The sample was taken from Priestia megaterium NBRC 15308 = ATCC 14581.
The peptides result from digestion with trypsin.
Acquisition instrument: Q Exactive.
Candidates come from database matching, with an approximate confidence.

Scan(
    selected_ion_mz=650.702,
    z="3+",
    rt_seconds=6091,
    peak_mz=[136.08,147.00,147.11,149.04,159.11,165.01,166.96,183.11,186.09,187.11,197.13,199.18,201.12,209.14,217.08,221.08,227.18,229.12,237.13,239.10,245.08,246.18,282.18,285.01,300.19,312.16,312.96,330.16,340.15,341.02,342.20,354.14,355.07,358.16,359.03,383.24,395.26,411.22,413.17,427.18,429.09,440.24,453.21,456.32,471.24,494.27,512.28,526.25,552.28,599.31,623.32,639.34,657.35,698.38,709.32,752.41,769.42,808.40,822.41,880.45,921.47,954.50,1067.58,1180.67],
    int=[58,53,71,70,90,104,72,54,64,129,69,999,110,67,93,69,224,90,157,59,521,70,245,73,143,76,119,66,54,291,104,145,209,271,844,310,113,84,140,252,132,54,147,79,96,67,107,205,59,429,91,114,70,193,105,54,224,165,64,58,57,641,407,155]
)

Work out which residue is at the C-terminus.
Lysine (K).

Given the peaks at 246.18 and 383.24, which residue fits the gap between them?
Between the peaks lies a gap of 137.06, matching histidine (H), for which the residue mass is 137.06.

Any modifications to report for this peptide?
No.

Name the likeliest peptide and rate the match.
LLDEISVILGQAVSEHVK
Match confidence: firm

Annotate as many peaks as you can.
147.11 (y(1) +K); 246.18 (y(2) +V); 383.24 (y(3) +H); 512.28 (y(4) +E); 599.31 (y(5) +S); 698.38 (y(6) +V); 769.42 (y(7) +A); 954.50 (y(9) +GQ); 1067.58 (y(10) +L); 1180.67 (y(11) +I); 227.18 (b(2) +LL); 342.20 (b(3) +D); 471.24 (b(4) +E); 494.27 (y(4)-H2O); 880.45 (y(8)-NH3); 440.24 (y(8)-H2O 2+); 752.41 (b(7)-H2O); 199.18 (a(2)); 159.11 (internal SV-CO); 183.11 (internal IS-H2O); 186.09 (internal GQ); 187.11 (internal SV); 201.12 (internal IS); 209.14 (internal HV-CO); 217.08 (internal SE); 229.12 (internal LD); 237.13 (internal HV); 245.08 (internal DE); 282.18 (internal ISV-H2O); 300.19 (internal ISV); 312.16 (internal EIS-H2O); 330.16 (internal EIS); 340.15 (internal LDE-H2O); 354.14 (internal SEH); 358.16 (internal LDE); 453.21 (internal VSEH)

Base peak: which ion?
It is a(2) at m/z 199.18: the first 2 residues (LL), charge 1+, minus CO.

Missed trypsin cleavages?
Zero.